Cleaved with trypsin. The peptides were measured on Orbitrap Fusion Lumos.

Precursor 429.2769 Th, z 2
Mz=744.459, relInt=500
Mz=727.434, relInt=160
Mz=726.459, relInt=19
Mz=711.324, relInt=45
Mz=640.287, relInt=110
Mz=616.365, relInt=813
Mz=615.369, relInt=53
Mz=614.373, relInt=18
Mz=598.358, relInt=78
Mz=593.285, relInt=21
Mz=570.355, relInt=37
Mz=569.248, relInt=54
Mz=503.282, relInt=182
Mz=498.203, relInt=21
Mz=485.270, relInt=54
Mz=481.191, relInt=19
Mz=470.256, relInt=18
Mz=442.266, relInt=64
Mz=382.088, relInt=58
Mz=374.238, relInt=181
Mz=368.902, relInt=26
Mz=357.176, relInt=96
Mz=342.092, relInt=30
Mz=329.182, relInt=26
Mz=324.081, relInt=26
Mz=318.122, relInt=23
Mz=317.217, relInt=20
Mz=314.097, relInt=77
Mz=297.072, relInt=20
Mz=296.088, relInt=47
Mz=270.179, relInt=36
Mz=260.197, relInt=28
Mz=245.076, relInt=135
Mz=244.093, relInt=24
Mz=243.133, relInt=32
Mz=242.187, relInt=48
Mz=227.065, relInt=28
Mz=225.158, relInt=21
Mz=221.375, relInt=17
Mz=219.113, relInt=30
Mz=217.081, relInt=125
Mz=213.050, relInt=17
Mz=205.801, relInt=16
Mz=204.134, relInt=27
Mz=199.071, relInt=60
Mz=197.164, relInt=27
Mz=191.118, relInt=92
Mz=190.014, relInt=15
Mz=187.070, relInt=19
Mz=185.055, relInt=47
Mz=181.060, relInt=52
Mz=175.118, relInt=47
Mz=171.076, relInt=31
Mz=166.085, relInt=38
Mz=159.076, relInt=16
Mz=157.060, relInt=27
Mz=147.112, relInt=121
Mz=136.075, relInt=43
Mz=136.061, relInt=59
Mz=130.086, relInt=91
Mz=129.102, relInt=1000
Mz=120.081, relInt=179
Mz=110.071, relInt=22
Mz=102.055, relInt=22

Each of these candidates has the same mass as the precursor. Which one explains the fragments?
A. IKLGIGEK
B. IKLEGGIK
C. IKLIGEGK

IKLEGGIK, choice B. Matches among the b and y ions: 5 for A, 9 for B and 6 for C.

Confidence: near certain, 99%
Ion assignments: 147.112 = y1+, 260.197 = y2+, 317.217 = y3+, 374.238 = y4+, 503.282 = y5+, 616.365 = y6+, 744.459 = y7+, 242.187 = b2+, 598.358 = b6+, 129.102 = y1-H2O+, 130.086 = y1-NH3+, 485.270 = y5-H2O+, 727.434 = y7-NH3+, 225.158 = b2-NH3+, 159.076 = internal EG-CO, 187.070 = internal EG, 243.133 = internal LE, 244.093 = internal EGG, 357.176 = internal LEGG, 102.055 = immonium E